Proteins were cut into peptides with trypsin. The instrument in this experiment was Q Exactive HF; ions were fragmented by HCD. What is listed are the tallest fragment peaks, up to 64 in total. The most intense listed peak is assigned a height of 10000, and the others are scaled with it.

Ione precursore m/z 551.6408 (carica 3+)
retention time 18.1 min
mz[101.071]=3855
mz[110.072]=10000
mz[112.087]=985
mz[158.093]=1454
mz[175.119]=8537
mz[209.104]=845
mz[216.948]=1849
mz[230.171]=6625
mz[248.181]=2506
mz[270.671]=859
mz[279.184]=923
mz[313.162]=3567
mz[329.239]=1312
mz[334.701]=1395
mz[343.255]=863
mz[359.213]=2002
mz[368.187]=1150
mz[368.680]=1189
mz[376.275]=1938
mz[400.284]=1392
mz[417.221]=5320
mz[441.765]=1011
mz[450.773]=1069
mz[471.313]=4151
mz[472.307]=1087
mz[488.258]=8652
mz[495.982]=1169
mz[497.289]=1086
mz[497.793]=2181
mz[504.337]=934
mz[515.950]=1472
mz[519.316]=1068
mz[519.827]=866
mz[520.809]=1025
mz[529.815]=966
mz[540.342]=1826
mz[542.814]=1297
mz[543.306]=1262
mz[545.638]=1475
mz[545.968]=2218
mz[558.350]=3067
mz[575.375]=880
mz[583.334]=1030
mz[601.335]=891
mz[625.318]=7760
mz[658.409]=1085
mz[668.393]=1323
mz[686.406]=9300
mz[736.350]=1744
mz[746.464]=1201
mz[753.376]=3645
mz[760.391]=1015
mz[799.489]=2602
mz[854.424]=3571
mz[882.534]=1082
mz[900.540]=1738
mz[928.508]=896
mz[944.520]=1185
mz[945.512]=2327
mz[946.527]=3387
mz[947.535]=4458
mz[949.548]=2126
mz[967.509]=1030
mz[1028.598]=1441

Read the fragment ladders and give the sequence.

Precursor record: m/z 551.6408 | charge 3+ | neutral mass 1651.901 Da.

Beginning at water plus a proton (19.018), read the y ions from the C-terminus:
y1 175.119: +156.101 = R
y 417.221: +242.102 = a gap, perhaps N + Q
y 488.258: +71.037 = A
y 625.318: +137.060 = H
y 753.376: +128.058 = Q
y 854.424: +101.048 = T
y 967.509: +113.085 = L/I
From: last y ion; to: whole peptide (MH+); difference: 685.40 = an unresolved gap

b ions: N-terminus first, starting mass one proton (1.007):
b1 329.239: +328.232 = V with the terminal +229.16
b3 471.313: +142.074 = tentatively A + A
b4 558.350: +87.037 = S
b5 686.406: +128.056 = Q
b6 799.489: +113.083 = L/I
b7 900.540: +101.051 = T
b8 1028.598: +128.058 = Q

What the steps support is (+229.16)-V<142.074>SQLTQHA<242.102>R; they leave the rest open. Any L could be I.

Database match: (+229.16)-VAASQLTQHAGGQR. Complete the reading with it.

142.074 = AA (calculated 142.074)
242.102 = GGQ (calculated 242.102)
Its calculated mass is 1651.896 Da, and the precursor gives 1651.901.

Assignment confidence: 0.99
Peak identities: imm Q 101.071; imm H 110.072; imm R-NH3 112.087; y1-NH3 158.093; y1 175.119; int. HA 209.104; intact tag 230.171; y6++ 313.162; b1 329.239; y7-NH3++ 368.680; y4 417.221; b3 471.313; y5 488.258; precursor-H2O+++ 545.638; precursor-NH3+++ 545.968; b4 558.350; b9++ 583.334; y6 625.318; a5 658.409; b5-H2O 668.393; b5 686.406; y7-NH3 736.350; y7 753.376; b6 799.489; y8 854.424; b7-H2O 882.534; b7 900.540; y9 967.509; b8 1028.598